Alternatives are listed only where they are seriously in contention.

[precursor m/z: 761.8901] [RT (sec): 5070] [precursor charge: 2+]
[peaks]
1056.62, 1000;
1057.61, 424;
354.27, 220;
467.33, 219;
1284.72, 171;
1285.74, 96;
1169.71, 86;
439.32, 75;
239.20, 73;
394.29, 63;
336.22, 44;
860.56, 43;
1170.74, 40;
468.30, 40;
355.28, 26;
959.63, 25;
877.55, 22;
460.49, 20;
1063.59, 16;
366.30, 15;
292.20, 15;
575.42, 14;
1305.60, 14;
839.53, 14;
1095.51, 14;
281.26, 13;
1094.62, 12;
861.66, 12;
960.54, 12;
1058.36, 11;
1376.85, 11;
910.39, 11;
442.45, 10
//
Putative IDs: {"THDIPVVDADEIAK": "secure"}
Modifications: none
Formula: C66H107N17O24
Theoretical neutral mass: 1521.7675 Da
Cleavages seen: 9 of 13
Protein's organism: Bdellovibrio bacteriovorus
Interpreted peaks:
239.20: b2
336.22: b3-H2O
354.27: b3
355.28: b3 isotope
439.32: a4
460.49: y4
467.33: b4
468.30: b4 isotope
575.42: y5
860.56: y8
861.66: y8 isotope
877.55: b8
959.63: y9
960.54: y9 isotope
1056.62: y10
1057.61: y10 isotope
1063.59: b10
1169.71: y11
1170.74: y11 isotope
1284.72: y12
1285.74: y12 isotope
1376.85: b13

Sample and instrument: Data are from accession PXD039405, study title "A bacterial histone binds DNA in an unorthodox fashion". Experimental condition: organism: Bdellovibrio bacteriovorus; material: cells; extract: sucrose gradient top fraction (soluble cytosolic proteins); method: LTQ Orbitrap Velos, CID, 120 min stepped gradient. Protein digestion was performed with trypsin. The spectra were recorded with CID fragmentation. The fragment scans are low resolution (about ±0.5 m/z).